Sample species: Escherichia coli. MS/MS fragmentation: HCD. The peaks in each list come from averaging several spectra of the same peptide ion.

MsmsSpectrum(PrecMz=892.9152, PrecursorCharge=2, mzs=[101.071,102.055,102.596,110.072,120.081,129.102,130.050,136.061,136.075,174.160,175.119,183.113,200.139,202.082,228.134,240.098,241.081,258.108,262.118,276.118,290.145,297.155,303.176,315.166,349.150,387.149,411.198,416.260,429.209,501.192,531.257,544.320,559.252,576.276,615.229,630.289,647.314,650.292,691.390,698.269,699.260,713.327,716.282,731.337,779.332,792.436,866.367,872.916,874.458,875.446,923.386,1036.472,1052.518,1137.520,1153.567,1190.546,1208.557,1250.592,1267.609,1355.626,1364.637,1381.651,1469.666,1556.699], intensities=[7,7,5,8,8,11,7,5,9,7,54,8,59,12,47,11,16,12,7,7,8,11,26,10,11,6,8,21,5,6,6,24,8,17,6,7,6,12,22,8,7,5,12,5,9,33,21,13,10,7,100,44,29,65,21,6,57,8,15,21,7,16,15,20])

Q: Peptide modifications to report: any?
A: Yes, this peptide has oxidation on S7 and carbamidomethylation on C12.

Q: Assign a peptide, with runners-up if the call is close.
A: NLSNFAS(+15.99)LGSQC(+57.02)TVDR
Estimated probability: 0.99
Alternatives: -

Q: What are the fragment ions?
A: 101.071 is imm(Q) | 120.081 is imm(F) | 175.119 is y1 | 200.139 is a2 | 228.134 is b2 | 290.145 is y2 | 297.155 is b3-H2O | 315.166 is b3 | 349.150 is int(SNF) | 411.198 is b4-H2O | 429.209 is b4 | 559.252 is b5-NH3 | 576.276 is b5 | 630.289 is b6-NH3 | 647.314 is b6 | 650.292 is y5

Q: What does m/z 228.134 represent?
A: mz=228.134; ion=b2; description=the first 2 residues (NL), charge 1+

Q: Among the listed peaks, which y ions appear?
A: y1, y2 and y5.

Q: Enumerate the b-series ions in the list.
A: b2, b3, b4, b5 and b6.